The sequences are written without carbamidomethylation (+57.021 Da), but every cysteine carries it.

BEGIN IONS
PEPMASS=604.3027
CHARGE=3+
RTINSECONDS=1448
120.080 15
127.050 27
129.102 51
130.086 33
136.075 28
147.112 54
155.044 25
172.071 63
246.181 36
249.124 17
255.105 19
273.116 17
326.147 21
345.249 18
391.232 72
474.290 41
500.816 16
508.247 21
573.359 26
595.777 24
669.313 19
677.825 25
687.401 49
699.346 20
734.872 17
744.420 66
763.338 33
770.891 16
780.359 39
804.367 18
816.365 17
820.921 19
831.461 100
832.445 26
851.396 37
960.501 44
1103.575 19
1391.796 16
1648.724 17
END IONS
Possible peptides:
  GNTALHDAAESGNVEVVK - 99%
Mods: none; Molecular formula: C75H123N23O29; Calculated monoisotopic mass: 1809.8857 Da; Mass error: +0.3 ppm; Backbone bonds with an ion: 13 of 17; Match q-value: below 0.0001; Source protein: Sex-determining protein fem-1 (fem-1, P17221); Position in protein: 189-206; Taxon: Caenorhabditis elegans; Neutral mass: 1809.886 Da
Fragment annotation:
147.112  y1
246.181  y2
345.249  y3
474.290  y4
573.359  y5
687.401  y6
744.420  y7
831.461  y8
960.501  y9
677.825  y13²⁺
172.071  b2
273.116  b3
780.359  b8
851.396  b9
669.313  b14²⁺
129.102  y1-H2O
130.086  y1-NH3
155.044  b2-NH3
255.105  b3-H2O
326.147  b4-H2O
763.338  b8-NH3

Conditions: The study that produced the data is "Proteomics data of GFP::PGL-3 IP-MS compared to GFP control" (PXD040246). The material is from Caenorhabditis elegans. Sample details: material: embryos; treatment: heat stress (26 °C); extract: GFP-Trap immunoprecipitation. Peptides were generated by digestion with trypsin. Precursors were fragmented using HCD; instrument: Orbitrap Exploris 480.